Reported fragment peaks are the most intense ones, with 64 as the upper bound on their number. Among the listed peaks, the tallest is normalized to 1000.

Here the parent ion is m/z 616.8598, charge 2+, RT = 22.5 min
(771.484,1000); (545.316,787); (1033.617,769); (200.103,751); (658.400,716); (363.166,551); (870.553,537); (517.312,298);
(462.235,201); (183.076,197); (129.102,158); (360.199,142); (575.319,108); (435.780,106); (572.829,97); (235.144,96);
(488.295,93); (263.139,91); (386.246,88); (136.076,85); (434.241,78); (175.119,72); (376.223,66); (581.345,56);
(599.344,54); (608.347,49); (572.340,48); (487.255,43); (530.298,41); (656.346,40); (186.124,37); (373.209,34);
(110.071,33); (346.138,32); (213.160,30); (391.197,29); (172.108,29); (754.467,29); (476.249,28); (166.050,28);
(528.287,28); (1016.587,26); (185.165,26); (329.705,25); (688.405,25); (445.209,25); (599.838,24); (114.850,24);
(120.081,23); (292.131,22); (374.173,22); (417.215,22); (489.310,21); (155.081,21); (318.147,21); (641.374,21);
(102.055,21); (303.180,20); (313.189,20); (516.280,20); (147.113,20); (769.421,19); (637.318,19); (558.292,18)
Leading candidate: AQYVLLGKGGAR, 99%
Modified residues: none; Elemental formula: C55H93N17O15; Bonds covered: 10 of 11; Source protein: Alpha-glucan phosphorylase (Amuc_0235, B2UMC9); Residues: 160-171; Protein's organism: Akkermansia muciniphila; Order not fixed by the main ion series: G10-A11
Peak labels: 136.076 Y immonium | 172.108 a2 | 175.119 y1 | 183.076 b2-NH3 | 185.165 int VL-CO | 186.124 int GK | 200.103 b2 | 213.160 int VL | 235.144 int YV-CO | 263.139 int YV | 292.131 int QY | 303.180 y3 | 329.705 y7²⁺ | 346.138 b3-NH3 | 360.199 y4 | 363.166 b3 | 376.223 int YVL | 386.246 y8²⁺ | 391.197 int QYV | 434.241 a4 | 435.780 y9²⁺ | 445.209 b4-NH3 | 462.235 b4 | 488.295 y5 | 489.310 int YVLL | 517.312 y10²⁺ | 528.287 y6-NH3 | 545.316 y6 | 558.292 b5-NH3 | 572.829 y11-NH3²⁺ | 575.319 b5 | 581.345 y11²⁺ | 608.347 p-NH3²⁺ | 641.374 y7-NH3 | 658.400 y7 | 688.405 b6 | 771.484 y8 | 870.553 y9 | 1016.587 y10-NH3 | 1033.617 y10

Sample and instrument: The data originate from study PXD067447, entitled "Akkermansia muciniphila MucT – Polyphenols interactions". The specimen is from Akkermansia muciniphila ATCC BAA-835. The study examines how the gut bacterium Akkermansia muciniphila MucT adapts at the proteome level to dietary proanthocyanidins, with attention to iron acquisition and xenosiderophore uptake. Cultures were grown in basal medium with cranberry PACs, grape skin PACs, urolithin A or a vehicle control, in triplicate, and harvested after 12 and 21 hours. Sample conditions: strain: MucT (ATCC BAA-835); material: cells; medium: basal medium; treatment: vehicle control; time: 12 h. Digestion protease: trypsin. Recorded with HCD fragmentation (instrument: Orbitrap Exploris 480).